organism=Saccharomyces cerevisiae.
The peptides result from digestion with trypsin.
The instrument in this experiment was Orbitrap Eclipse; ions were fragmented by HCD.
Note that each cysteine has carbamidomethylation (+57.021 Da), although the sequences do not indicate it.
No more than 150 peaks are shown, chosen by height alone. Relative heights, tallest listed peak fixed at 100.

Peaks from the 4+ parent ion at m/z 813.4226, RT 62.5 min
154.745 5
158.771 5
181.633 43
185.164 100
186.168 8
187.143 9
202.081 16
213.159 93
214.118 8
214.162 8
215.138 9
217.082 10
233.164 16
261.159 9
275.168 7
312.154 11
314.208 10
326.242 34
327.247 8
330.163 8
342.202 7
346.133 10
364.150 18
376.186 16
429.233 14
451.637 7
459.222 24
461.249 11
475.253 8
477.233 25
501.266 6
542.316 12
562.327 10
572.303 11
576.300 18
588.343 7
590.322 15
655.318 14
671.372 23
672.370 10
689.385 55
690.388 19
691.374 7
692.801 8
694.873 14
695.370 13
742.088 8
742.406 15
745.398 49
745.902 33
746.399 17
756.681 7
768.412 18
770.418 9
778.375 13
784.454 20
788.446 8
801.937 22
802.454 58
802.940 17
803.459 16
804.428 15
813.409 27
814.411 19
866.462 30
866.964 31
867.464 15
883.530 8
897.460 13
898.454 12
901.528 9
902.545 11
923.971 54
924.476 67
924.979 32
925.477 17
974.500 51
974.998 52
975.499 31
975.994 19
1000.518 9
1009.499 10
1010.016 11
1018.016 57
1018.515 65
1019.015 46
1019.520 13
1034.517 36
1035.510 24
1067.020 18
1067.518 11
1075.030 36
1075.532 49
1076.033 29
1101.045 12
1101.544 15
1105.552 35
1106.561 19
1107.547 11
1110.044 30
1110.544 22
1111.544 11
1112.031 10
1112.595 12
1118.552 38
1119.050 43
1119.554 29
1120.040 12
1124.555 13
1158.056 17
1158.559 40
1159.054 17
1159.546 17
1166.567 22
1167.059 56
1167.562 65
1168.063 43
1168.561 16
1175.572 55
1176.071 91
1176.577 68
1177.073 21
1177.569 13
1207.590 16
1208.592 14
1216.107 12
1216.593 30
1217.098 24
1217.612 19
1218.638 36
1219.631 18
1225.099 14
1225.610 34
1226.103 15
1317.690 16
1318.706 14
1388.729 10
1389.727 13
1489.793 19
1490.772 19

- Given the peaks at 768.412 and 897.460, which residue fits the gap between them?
  For a gap of 129.048, the match is glutamate (E), with residue mass 129.043.

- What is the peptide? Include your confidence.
  IVLFDTLVNSNSTDEITAVLAHEIGHWQK
Conf.: high

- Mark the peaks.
  a2 185.164, b2 213.159, y21++ 13C 1176.071, y21++ 13C2 1176.577, y16++ 13C 924.476, y18++ 13C 1018.515, y21-NH3++ 13C 1167.562, b7 802.454, y18++ 1018.016, y21-NH3++ 1167.059, y21++ 1175.572, b6 689.385, y16++ 923.971, y17++ 13C 974.998, y17++ 974.500, y13++ 745.398, y19++ 13C 1075.532, y18++ 13C2 1019.015, y20++ 13C 1119.050, y21-NH3++ 13C2 1168.063, y20++ 1118.552, y19++ 1075.030, y10 1218.638, y8 1034.517, y9 1105.552, b3 326.242, y22++ 13C 1225.610, y13++ 13C 745.902, y16++ 13C2 924.979, y17++ 13C2 975.499, y15++ 13C 866.964, y20-NH3++ 1110.044, y22-NH3++ 1216.593, y15++ 866.462, y19++ 13C2 1076.033, y20++ 13C2 1119.554, internal-LFDT 477.233, y22-NH3++ 13C 1217.098, b6-H2O 671.372, y14++ 801.937, y21-H2O++ 1166.567, y20-NH3++ 13C 1110.544, y21++ 13C3 1177.073, b7-H2O 784.454, y13 1489.793, y9 13C 1106.561, y17++ 13C3 975.994, b6 13C 690.388, internal-FDT 364.150, y10 13C 1219.631, y6 768.412, y16++ 13C3 925.477, y13++ 13C2 746.399, b7 13C 803.459, internal-LF-CO 233.164, y21-NH3++ 13C3 1168.561, internal-NS 202.081, internal-LFD 376.186, y11 1317.690, y15++ 13C2 867.464, y22++ 13C2 1226.103, y5 655.318, y22++ 1225.099, internal-DTLV 429.233, y12++ 694.873, y12 13C 1389.727, y18++ 13C3 1019.520, y7 897.460, y12++ 13C 695.370, y22-H2O++ 1216.107, internal-DTL-H2O 312.154, y3 461.249, b6-H2O 13C 672.370, y12 1388.729, internal-DT 217.082, y18-NH3++ 1009.499, internal-TLV 314.208, b8 901.528, internal-TL-CO 187.143, internal-TL 215.138, internal-LF 261.159, b3 13C 327.247, internal-DTL 330.163, b2 13C 214.162, b8-H2O 883.530, internal-VLFD 475.253, internal-VN 214.118, a2 13C 186.168, b5 588.343, y2 275.168